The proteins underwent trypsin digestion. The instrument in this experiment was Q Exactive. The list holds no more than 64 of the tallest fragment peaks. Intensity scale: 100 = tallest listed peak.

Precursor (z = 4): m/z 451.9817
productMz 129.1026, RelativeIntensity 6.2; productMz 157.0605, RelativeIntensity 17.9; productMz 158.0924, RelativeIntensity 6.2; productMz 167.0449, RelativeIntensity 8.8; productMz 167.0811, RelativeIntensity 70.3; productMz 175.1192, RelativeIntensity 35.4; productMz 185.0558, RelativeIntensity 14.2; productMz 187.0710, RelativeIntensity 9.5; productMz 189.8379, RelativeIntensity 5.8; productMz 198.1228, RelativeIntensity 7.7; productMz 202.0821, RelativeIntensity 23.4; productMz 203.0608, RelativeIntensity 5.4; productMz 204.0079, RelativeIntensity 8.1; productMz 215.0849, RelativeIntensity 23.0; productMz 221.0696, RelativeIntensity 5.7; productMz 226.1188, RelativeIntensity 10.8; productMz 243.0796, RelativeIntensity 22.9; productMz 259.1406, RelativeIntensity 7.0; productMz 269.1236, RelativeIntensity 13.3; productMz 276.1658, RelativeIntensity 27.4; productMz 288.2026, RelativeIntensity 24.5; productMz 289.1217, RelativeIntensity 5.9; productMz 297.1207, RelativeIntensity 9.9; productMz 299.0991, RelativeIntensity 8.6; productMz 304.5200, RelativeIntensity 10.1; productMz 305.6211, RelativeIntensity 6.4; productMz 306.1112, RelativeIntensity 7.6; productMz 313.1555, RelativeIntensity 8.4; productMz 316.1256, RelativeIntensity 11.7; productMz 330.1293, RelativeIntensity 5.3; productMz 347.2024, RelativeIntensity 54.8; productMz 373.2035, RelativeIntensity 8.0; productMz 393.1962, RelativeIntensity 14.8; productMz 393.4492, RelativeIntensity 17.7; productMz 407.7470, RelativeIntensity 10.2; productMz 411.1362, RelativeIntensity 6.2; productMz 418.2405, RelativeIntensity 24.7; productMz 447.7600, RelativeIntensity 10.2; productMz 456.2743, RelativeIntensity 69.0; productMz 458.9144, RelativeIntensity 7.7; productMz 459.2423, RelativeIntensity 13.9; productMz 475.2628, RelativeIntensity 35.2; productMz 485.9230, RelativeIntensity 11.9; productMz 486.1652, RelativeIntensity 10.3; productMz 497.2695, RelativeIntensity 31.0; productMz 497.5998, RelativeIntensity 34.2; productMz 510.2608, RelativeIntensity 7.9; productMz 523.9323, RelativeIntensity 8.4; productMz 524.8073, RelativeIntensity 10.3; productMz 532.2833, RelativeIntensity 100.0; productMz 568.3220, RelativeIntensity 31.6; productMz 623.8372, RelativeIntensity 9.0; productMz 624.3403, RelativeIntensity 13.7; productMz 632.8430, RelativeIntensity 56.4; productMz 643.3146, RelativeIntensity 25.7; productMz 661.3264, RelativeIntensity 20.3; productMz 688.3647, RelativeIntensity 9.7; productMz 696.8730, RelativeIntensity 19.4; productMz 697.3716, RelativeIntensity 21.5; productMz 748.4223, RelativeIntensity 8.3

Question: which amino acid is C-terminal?
Arginine (R)

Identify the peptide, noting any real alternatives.
1) SNNPQESHPAARVELR (very high)

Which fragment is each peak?
y1-NH3 158.0924, y1 175.1192, b2-NH3 185.0558, b2 202.0821, y2 288.2026, b3-NH3 299.0991, y8³⁺ 304.5200, b3 316.1256, y13⁴⁺ 373.2035, y7²⁺ 407.7470, y8-NH3²⁺ 447.7600, y8²⁺ 456.2743, y13³⁺ 497.2695, y13³⁺ M+1 497.5998, y9²⁺ 524.8073, y10²⁺ 568.3220, y11-H2O²⁺ 623.8372, y11-H2O²⁺ M+1 624.3403, y11²⁺ 632.8430, y12-NH3²⁺ 688.3647, y12²⁺ 696.8730, y12²⁺ M+1 697.3716